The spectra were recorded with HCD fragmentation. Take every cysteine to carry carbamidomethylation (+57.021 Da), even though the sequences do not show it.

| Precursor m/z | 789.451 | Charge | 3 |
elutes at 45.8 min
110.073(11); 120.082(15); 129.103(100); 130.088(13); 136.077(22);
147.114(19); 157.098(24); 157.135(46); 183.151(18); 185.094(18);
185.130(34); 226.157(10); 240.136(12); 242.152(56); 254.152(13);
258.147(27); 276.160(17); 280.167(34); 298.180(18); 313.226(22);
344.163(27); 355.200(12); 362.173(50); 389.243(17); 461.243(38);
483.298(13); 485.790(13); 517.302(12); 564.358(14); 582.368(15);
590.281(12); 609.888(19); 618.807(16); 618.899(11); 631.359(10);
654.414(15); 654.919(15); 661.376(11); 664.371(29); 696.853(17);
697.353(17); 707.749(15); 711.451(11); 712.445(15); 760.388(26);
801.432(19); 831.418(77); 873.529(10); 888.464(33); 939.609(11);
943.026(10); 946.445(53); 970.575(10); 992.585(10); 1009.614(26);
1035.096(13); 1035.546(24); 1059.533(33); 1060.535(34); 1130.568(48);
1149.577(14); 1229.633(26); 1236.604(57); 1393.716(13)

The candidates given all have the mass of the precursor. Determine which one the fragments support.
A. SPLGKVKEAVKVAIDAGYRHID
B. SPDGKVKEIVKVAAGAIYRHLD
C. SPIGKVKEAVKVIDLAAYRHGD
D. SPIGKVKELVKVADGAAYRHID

Choose A, SPLGKVKEAVKVAIDAGYRHID. b and y ions with a match: 16 for A, 1 for B, 11 for C and 7 for D.

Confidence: 0.99
Annotated peaks:
760.388	y6
831.418	y7
946.445	y8
1059.533	y9
1130.568	y10
1229.633	y11
1035.096	y19++
185.094	b2
298.180	b3
355.200	b4
483.298	b5
242.152	b5++
582.368	b6
1009.614	b10
618.899	b12++
654.414	b13++
280.167	b3-H2O
564.358	b6-H2O
992.585	b10-NH3
609.888	b12-H2O++
157.098	a2
110.073	H immonium
136.077	Y immonium
654.919	b13++ iso1
1060.535	y9 iso1